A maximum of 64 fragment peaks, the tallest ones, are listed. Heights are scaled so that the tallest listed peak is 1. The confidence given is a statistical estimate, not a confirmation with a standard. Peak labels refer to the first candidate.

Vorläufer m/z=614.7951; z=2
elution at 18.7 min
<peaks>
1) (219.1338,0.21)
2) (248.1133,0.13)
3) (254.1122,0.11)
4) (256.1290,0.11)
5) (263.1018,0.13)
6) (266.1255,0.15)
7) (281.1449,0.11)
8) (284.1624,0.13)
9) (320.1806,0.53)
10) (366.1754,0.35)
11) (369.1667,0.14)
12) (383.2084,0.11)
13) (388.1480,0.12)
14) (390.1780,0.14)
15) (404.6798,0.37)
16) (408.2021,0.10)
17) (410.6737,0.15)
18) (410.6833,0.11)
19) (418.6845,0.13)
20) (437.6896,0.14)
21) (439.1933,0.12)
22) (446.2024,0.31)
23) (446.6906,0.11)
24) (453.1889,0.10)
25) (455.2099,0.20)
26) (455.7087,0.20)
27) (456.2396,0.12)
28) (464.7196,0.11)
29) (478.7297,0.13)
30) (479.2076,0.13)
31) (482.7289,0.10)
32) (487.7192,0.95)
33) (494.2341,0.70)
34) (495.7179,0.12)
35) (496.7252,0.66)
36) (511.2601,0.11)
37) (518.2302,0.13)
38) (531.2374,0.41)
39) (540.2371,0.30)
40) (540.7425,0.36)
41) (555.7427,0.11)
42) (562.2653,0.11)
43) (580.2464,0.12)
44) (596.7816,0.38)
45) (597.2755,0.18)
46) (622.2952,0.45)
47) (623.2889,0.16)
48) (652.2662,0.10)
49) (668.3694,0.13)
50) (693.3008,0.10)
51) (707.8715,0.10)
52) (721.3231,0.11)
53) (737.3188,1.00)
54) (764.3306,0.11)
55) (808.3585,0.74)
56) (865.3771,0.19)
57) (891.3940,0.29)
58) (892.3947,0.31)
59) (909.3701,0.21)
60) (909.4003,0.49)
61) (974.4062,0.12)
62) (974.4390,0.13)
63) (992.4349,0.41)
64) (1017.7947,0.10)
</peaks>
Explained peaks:
219.1338 y2
320.1806 y3
366.1754 b3
494.2341 b4
622.2952 b5
737.3188 b6
369.1667 b6++
808.3585 b7
404.6798 b7++
909.4003 b8
455.2099 b8++
891.3940 b8-H2O
446.2024 b8-H2O++
446.6906 b8-NH3++
992.4349 b9-H2O
496.7252 b9-H2O++
540.2371 b10-H2O++
540.7425 b10-NH3++
266.1255 int. HQ
455.7087 b8++ M+1
892.3947 b8-H2O M+1
Top hit: DLHQQDATTSL
Confidence: confident
Modifications: none
Molecular formula: C50H81N15O21
Calculated monoisotopic mass: 1227.5731 Da
Precursor error: +2.0 ppm
Share of listed intensity explained: 55%
From protein: Alpha-1,4 glucan phosphorylase (LOC101506144, A0A1S2XHJ1)
Location: 79-89
Taxon: Cicer arietinum
Peptide ends: one end was not made by the enzyme

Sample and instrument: For these measurements the instrument was timsTOF Pro.